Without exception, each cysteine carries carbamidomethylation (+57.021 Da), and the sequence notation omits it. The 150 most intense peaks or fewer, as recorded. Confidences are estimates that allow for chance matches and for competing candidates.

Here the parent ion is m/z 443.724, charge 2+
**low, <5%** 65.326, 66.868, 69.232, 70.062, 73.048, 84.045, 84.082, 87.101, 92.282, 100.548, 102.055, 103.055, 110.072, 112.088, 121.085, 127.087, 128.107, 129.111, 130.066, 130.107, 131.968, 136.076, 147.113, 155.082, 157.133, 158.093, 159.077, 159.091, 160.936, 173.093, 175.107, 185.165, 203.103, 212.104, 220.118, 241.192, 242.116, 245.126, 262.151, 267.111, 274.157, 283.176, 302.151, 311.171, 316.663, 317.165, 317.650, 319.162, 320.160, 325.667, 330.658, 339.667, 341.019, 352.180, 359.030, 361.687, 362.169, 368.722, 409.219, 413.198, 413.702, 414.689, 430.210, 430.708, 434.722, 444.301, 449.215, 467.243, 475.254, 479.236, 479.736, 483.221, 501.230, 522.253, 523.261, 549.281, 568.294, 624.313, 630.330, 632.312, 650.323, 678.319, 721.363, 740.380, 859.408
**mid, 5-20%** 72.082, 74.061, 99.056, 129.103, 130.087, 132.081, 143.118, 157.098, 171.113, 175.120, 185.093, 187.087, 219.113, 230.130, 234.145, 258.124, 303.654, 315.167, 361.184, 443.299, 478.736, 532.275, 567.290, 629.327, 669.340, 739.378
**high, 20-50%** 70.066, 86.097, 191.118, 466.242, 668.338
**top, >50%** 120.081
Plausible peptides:
1) FATTGFSR: 99%
Intensity explained: 49%; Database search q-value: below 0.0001; Protein match: Coronin (FUG_LOCUS122050, A0A4U9FBQ7); Protein's organism: Gibberella zeae; Neutral mass: 885.433 Da
Fragment annotation: immonium F at 120.081 | a2 at 191.118 | y6 at 668.338 | y4 at 466.242 | b2 at 219.113 | y5 at 567.290 | y1 at 175.120 | y7 at 739.378 | y7-18^2+ at 361.184 | immonium T at 74.061 | int(TT-18) at 185.093 | y6 isotope at 669.340 | y2-17 at 245.126 | immonium F isotope at 121.085 | y7-18 at 721.363 | b3 at 320.160 | y3 at 409.219 | y4 isotope at 467.243 | int(TT) at 203.103 | y5 isotope at 568.294 | int(TT-28) at 175.107 | y4-17 at 449.215 | int(AT-18) at 155.082 | int(TG) at 159.077 | y7-18^2+ isotope at 361.687 | y5-18 at 549.281 | int(AT) at 173.093 | y6-18 at 650.323 | y6-18^2+ at 325.667 | parent-18^2+ at 434.722 | y1-17 at 158.093 | y7 isotope at 740.380 | b3-18 at 302.151 | b2 isotope at 220.118 | y2 at 262.151 | immonium R-17 at 112.088

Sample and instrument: Species sampled: Fusarium graminearum. Sample details: extract: stress granule-enriched fraction. Proteins were proteolysed with trypsin. Instrument of acquisition: Q Exactive.